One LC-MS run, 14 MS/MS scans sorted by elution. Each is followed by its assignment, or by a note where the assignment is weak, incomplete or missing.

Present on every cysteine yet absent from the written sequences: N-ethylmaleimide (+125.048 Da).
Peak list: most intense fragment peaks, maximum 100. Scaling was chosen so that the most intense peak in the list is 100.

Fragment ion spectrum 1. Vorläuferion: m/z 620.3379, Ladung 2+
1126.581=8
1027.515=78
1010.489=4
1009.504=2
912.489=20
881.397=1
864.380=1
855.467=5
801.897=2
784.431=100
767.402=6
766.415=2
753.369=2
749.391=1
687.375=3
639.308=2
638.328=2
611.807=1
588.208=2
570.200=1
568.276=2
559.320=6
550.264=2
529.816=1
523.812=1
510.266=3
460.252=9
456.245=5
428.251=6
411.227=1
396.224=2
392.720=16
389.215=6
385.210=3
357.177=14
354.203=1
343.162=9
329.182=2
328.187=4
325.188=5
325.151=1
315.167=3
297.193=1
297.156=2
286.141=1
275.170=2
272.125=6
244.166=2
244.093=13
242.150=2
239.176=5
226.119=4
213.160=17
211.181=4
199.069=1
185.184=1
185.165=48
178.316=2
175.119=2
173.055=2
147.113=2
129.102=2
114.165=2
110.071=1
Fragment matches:
784.43 y8+
1027.52 y11+
185.17 a2+
912.49 y10+
213.16 b2+
392.72 y8++
244.09 internal DGA
460.25 y5+
343.16 internal VDGA
1126.58 y12+
767.40 y8-NH3+
389.22 y4+
428.25 a5+
559.32 y6+
272.13 internal VDG
456.25 b5+
325.19 internal PQV
855.47 y9+
328.19 b3+
226.12 internal PQ
1010.49 y11-NH3+
385.21 b4+
687.38 y7+
510.27 internal PQVAN
173.06 internal DG
297.16 internal APQ
1009.50 y11-H2O+
147.11 y1+
396.22 internal APQV
275.17 y3+
129.10 y1-H2O+
Best hit: IVDGAPQVANGAK, probability 0.99
Modified residues: none; Bond coverage: 11 of 12; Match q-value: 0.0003; Source protein: Putative ribosomal protein (FGENESH: predicted gene_10.2, A0A0K3CI39); Observed mass: 1238.661 Da

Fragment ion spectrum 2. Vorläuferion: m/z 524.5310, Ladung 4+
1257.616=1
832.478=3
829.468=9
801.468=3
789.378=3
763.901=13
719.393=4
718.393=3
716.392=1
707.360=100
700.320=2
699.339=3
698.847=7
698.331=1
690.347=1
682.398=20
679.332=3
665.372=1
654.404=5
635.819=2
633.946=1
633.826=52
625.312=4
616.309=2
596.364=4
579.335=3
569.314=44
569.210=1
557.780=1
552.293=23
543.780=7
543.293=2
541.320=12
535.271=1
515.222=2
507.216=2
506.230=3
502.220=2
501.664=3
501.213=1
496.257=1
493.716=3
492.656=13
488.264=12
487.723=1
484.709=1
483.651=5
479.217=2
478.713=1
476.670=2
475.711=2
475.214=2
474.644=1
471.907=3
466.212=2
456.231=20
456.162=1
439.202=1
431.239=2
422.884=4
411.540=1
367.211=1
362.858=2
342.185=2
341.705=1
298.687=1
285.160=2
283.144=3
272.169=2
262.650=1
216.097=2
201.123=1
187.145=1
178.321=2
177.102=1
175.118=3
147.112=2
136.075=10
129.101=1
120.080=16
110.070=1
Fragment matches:
707.36 y11++
633.83 y10++
569.31 b5+
552.29 y9++
456.23 b4+
682.40 b6+
120.08 F immonium
763.90 y12++
541.32 a5+
488.26 y8++
136.08 Y immonium
829.47 b7+
698.85 y11-NH3++
543.78 y9-NH3++
654.40 a6+
422.88 y10+++
625.31 y10-NH3++
596.36 y5+
471.91 y11+++
175.12 y1+
801.47 a7+
579.34 y5-NH3+
285.16 b5++
272.17 y2+
342.19 b3+
431.24 y7++
298.69 y5++
341.71 b6++
439.20 b4-NH3+
665.37 b6-NH3+
110.07 H immonium
716.39 y6-NH3+
367.21 y6++
Best hit: RNANLLFYQNQHPARPR, probability 0.99
Modified residues: none; Bond coverage: 12 of 16; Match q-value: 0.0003; Source protein: BY PROTMAP: gi|472586502|gb|EMS24021.1| opioid growth factor receptor-like protein [Rhodosporidium toruloides NP11] gi|647397906|emb|CDR41317.1| RHTO0S06e00650g1_1 [Rhodosporidium toruloides] (FGENESH: predicted gene_2.27, A0A0K3C8P3); Observed mass: 2094.095 Da

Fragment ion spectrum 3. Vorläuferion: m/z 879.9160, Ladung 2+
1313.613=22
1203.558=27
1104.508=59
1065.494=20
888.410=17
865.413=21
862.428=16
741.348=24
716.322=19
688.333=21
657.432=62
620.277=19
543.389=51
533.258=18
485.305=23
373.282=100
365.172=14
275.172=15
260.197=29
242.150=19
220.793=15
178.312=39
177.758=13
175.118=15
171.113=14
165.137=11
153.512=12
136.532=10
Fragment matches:
1104.51 y10+
1203.56 y11+
741.35 y7+
1313.61 y12-H2O+
242.15 b3+
888.41 y8+
175.12 y1+
171.11 b2+
Best hit: AVAADQVDTFGGYTSTR, probability 0.90
Modified residues: none; Bond coverage: 7 of 16; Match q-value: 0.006; Observed mass: 1757.817 Da

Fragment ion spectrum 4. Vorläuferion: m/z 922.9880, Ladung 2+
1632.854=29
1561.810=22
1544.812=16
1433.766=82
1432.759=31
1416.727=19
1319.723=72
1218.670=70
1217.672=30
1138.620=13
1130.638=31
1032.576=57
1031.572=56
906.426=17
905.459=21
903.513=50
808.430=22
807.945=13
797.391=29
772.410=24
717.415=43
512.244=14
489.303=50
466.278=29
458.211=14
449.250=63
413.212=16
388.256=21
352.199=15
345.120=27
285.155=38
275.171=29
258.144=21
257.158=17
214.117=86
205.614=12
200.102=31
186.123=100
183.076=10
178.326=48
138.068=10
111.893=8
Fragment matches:
186.12 a2+
214.12 b2+
1032.58 y9+ iso1
1031.57 y9+
489.30 y4+
903.51 y8+
717.42 y6+
285.16 b3+
1432.76 y13+
1130.64 y10+
200.10 internal AQ
1217.67 y11+
275.17 y2+
258.14 y2-NH3+
388.26 y3+
257.16 a3+
413.21 b4+
Best hit: NVAQNTSVQSVEVTIQK, probability 0.99
Modified residues: none; Bond coverage: 11 of 16; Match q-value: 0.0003; Source protein: Eukaryotic translation initiation factor 3 subunit A (TIF32, A0A511K8Y7); Observed mass: 1843.961 Da

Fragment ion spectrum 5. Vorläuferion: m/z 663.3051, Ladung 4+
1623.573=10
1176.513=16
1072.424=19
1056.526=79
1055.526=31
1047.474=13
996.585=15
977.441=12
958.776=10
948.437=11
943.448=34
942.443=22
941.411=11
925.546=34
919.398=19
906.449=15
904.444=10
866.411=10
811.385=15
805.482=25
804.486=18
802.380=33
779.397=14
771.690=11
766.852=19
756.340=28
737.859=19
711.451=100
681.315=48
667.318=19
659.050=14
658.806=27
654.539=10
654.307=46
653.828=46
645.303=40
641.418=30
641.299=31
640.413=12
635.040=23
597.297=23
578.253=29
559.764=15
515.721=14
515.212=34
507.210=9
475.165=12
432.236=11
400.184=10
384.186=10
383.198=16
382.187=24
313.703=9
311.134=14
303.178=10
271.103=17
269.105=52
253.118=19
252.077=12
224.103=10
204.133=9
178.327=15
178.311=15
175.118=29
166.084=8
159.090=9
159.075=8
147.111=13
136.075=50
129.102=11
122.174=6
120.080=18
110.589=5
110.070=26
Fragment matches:
136.08 Y immonium
681.32 b12++
645.30 y10++
802.38 b14++
641.30 y5+
175.12 y1+
756.34 y6+
658.81 prec-H2O++++
110.07 H immonium
737.86 b13++
919.40 y7+
766.85 y12++
1176.51 y9+
559.76 b10++
906.45 b8+
659.05 prec-NH3++++
515.72 y8-NH3++
1047.47 y8+
771.69 y19+++
866.41 b15++
303.18 y2+
159.09 W immonium
Best hit: (ac)-ASHDSRPLPDGWIEQYDSNHQR, probability 0.99
Modified residues: acetylation on the N-terminus; Bond coverage: 11 of 21; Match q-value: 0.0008; Observed mass: 2649.191 Da

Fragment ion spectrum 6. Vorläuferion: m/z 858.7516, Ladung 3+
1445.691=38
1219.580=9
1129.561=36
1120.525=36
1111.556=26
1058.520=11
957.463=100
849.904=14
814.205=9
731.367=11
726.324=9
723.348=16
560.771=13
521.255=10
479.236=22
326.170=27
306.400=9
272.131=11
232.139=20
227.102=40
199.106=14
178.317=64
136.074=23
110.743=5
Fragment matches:
957.46 b10+
227.10 internal PE
1445.69 y13+
1129.56 b12+
1120.53 y10+
326.17 internal PEV
1111.56 b12-H2O+
136.07 Y immonium
479.24 b10++
232.14 y2+
723.35 y13++
199.11 internal PE-CO
560.77 y10++
731.37 y7+
1058.52 b11+
1219.58 y11+
Best hit: LHTVAGSAGYTAPEVYPEEGVVDGR, probability 0.90
Modified residues: none; Bond coverage: 7 of 24; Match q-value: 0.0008; Source protein: BY PROTMAP: gi|472586733|gb|EMS24252.1| calcium calmodulin-dependent protein kinase [Rhodosporidium toruloides NP11] gi|647398146|emb|CDR41773.1| RHTO0S06e06018g1_1 [Rhodosporidium toruloides] (FGENESH: predicted gene_3.422, A0A0K3CC31); Observed mass: 2573.233 Da

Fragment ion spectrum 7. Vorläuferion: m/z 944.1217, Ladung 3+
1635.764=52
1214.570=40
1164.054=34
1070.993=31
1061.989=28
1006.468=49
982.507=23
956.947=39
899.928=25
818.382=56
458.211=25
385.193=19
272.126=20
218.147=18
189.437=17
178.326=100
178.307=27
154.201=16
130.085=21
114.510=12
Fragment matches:
818.38 y15++
1635.76 y15+
1006.47 y18++
1214.57 y22++
956.95 y17++
1164.05 y21++
1070.99 y19++
1061.99 y19-H2O++
899.93 y16++
130.09 y1-NH3+
272.13 b3-H2O+
218.15 y2+
Best hit: TTSLTSVEVNYPTNFYAAHNISSDAK, probability 0.90
Modified residues: none; Bond coverage: 8 of 25; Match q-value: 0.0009; Observed mass: 2829.343 Da

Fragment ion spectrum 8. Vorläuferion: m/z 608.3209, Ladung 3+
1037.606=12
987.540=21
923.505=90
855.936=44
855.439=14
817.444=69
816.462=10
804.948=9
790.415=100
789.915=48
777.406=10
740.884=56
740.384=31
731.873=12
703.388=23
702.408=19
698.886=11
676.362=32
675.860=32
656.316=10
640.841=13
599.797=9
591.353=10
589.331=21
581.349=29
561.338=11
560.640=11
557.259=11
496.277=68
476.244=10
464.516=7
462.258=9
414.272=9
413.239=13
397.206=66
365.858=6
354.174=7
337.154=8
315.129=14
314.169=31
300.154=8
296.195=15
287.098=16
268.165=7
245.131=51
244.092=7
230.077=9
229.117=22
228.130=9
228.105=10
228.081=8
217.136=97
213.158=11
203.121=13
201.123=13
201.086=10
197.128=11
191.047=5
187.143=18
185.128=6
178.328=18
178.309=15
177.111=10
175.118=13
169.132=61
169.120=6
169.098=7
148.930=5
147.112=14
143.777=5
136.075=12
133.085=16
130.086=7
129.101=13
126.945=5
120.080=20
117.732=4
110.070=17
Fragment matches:
217.14 a2+
923.51 y8+
740.88 y13++ iso1
245.13 b2+
789.92 y14++
676.36 y12++ iso1
675.86 y12++
740.38 y13++
120.08 F immonium
110.07 H immonium
315.13 internal ADQ
147.11 y1+
855.44 y15++
129.10 y1-H2O+
731.87 y13-NH3++
561.34 y5+
462.26 y8++
414.27 y4+
300.15 internal VEA
268.17 internal GPL
130.09 y1-NH3+
Best hit: IMVEADQLPHQFGPLK, probability 0.99
Modified residues: none; Bond coverage: 8 of 15; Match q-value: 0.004; Observed mass: 1821.941 Da

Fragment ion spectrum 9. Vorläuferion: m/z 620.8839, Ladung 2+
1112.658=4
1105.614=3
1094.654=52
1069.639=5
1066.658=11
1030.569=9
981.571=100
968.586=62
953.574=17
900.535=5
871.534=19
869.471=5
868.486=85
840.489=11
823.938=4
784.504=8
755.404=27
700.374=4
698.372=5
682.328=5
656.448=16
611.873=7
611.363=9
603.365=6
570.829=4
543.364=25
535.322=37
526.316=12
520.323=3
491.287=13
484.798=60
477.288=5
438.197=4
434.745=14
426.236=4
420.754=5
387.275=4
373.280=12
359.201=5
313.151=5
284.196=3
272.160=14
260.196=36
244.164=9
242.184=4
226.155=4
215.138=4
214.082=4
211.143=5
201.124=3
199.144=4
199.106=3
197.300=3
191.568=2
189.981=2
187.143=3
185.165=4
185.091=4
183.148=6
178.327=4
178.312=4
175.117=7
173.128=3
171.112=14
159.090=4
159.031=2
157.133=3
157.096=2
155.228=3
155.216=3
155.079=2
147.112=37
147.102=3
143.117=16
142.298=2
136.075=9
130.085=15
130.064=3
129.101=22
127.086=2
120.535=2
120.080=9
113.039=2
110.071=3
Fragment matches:
981.57 b9+
868.49 b8+
1094.65 b10+
147.11 y1+
260.20 y2+
755.40 b7+
129.10 y1-H2O+
953.57 a9+
143.12 internal LG-CO
130.09 y1-NH3+
434.75 b8++
171.11 internal LG
491.29 b9++
373.28 y3+
840.49 a8+
1066.66 a10+
611.87 prec-H2O++
698.37 b6+
900.54 y8+
426.24 b8-NH3++
242.18 y2-H2O+
157.13 a2+
284.20 internal LGI
Best hit: ALRDELGILLK, probability 0.98
Modified residues: none; Bond coverage: 6 of 10; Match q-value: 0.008; Observed mass: 1239.753 Da

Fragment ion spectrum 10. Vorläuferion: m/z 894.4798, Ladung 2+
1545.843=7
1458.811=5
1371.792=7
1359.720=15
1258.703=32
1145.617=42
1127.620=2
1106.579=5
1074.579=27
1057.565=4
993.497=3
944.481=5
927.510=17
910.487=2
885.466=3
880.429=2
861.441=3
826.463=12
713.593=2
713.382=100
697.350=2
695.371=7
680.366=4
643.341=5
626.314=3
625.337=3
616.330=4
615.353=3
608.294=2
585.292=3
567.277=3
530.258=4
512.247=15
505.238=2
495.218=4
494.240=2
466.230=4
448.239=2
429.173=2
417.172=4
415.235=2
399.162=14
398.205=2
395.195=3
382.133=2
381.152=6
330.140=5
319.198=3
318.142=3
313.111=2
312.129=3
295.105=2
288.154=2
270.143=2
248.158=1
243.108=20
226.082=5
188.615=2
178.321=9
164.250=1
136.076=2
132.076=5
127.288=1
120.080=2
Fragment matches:
713.38 y7+
1145.62 y11+
1258.70 y12+
1074.58 y10+
243.11 b2+
927.51 y9+
512.25 b5-H2O+
399.16 b4-H2O+
826.46 y8+
1545.84 y15+
1371.79 y13+
695.37 y7-H2O+
944.48 b9-H2O+
330.14 b3+
1458.81 y14+
226.08 b2-NH3+
643.34 b6+
466.23 internal PPAEA
530.26 b5+
616.33 y6+
417.17 b4+
1057.57 b10-H2O+
626.31 b6-NH3+
885.47 prec-H2O++
567.28 internal PPAEAT
312.13 b3-H2O+
319.20 y3+
861.44 b8+
625.34 b6-H2O+
697.35 b7-NH3+
448.24 y4+
910.49 y9-NH3+
1127.62 y11-H2O+
270.14 internal SSI-H2O
313.11 b3-NH3+
120.08 F immonium
288.15 internal SSI
248.16 y2+
Best hit: NQSSIIAFTIPPAEATK, probability 0.99
Modified residues: none; Bond coverage: 13 of 16; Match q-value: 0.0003; Observed mass: 1786.945 Da

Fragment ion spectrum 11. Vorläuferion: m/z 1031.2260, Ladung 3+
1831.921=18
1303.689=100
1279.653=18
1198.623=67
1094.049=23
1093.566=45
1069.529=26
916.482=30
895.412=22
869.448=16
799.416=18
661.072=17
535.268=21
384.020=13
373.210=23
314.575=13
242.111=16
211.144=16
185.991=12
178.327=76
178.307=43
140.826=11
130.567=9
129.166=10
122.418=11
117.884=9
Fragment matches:
1303.69 y24++
1198.62 y22++
1093.57 y20++
916.48 y17++
1069.53 y9+
373.21 internal LSTA
535.27 y9++
1831.92 y17+
1279.65 y11+
211.14 internal PL
Best hit: LLSTAPLPLPEQPPVTSAPIPANEKPEER, probability 0.60 or something unlisted, probability 0.40
Observed mass: 3090.656 Da

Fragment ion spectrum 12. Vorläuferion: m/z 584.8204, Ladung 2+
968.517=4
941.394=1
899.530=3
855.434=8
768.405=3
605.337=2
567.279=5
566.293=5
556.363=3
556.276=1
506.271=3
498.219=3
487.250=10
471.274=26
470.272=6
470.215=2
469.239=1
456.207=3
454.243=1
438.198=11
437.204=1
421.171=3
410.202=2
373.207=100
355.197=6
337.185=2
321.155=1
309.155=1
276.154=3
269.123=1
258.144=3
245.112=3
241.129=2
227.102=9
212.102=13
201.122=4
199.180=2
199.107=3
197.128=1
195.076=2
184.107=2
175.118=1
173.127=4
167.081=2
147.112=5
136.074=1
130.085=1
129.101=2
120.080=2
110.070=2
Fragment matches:
855.43 y7+
201.12 b2+
173.13 a2+
968.52 y8+
768.41 y6+
506.27 y4+
605.34 y5+
120.08 F immonium
175.12 y1+
136.07 Y immonium
Best hit: SLLSYVSPFR, probability 0.90
Modified residues: none; Bond coverage: 6 of 9; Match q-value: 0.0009; Observed mass: 1167.626 Da

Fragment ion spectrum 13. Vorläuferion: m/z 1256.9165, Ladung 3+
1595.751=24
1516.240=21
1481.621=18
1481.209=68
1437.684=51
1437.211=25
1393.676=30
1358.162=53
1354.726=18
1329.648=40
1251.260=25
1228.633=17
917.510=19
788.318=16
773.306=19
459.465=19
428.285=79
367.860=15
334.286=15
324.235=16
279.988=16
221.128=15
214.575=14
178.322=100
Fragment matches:
428.29 y4+
1358.16 y28++
1329.65 y27++
1393.68 y29++
1251.26 prec-NH3+++
1437.21 y30++
1516.24 y32++
221.13 a2+
Best hit: TFSDEGTASSAGPSAASGSFAHSGPGTFVNAWDSVPAIK, probability 0.60 or something unlisted, probability 0.40
Observed mass: 3767.728 Da

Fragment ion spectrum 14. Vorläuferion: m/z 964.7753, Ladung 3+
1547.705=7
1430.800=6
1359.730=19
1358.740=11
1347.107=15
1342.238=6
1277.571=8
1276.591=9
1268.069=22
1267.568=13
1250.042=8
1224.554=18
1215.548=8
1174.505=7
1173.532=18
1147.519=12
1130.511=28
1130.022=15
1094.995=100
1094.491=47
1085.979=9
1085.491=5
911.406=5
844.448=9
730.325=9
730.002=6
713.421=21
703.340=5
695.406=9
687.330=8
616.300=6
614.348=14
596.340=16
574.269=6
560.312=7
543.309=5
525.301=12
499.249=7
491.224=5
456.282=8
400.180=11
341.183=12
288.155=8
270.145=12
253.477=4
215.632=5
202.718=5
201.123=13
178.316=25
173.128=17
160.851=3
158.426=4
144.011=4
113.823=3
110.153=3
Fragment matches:
1095.00 y19++ iso1
1094.49 y19++
1130.51 y10-NH3+
1268.07 y23++ iso1
1173.53 y21++
173.13 a2+
1130.02 y20++
201.12 b2+
1267.57 y23++
341.18 b4-H2O+
1147.52 y10+
270.15 b3-H2O+
1276.59 y11+
844.45 y7+
1085.98 y19-NH3++
687.33 b8-H2O+
288.16 b3+
1215.55 y22-NH3++
1547.71 y14+
560.31 y5+
574.27 y10++
616.30 b7-H2O+
1085.49 y19-H2O++
Best hit: SLSASTSAPCSVESLAEGMDFHGTINR, probability 0.90
Modified residues: only the fixed ones; Bond coverage: 11 of 26; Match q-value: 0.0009; Observed mass: 2891.304 Da

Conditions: The study's record names Yarrowia lipolytica and Rhodotorula toruloides. Sample conditions: strain: IFO0880; material: cells; method: label-free data-dependent acquisition, Orbitrap Fusion Lumos. The peptides come from proteins digested with trypsin. Fragmentation used: HCD.